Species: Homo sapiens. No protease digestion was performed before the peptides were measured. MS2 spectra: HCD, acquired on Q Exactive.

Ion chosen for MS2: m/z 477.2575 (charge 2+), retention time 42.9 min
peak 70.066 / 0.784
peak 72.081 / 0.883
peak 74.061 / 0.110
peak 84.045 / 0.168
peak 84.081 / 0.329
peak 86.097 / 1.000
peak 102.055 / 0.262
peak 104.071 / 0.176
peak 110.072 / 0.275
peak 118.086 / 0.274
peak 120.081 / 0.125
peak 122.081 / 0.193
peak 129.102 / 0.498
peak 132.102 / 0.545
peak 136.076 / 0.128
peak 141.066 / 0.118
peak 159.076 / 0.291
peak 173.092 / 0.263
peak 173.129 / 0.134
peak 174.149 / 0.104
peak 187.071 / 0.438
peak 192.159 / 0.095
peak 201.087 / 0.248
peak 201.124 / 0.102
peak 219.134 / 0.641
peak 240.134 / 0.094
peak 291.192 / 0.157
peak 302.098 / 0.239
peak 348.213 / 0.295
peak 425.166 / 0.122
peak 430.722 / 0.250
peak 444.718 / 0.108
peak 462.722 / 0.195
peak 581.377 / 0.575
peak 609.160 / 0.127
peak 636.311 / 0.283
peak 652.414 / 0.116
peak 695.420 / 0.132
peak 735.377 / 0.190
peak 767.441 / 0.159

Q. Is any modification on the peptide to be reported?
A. No.

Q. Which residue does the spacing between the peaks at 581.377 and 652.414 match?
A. A residue mass of 71.037, that of alanine (A), matches the observed gap of 71.037.

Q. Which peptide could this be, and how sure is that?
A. GEDAPVRPL
Assignment confidence: 0.99
Other contenders: none in contention

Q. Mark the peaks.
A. Imm-P = 70.066, Imm-V = 72.081, Imm-E-H2O = 84.045, Imm-L/I = 86.097, Imm-E = 102.055, y1 = 132.102, a2 = 159.076, b2 = 187.071, y5++ = 291.192, b3 = 302.098, y5 = 581.377, y6 = 652.414, y7 = 767.441

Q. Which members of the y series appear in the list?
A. y1, y5, y6 and y7.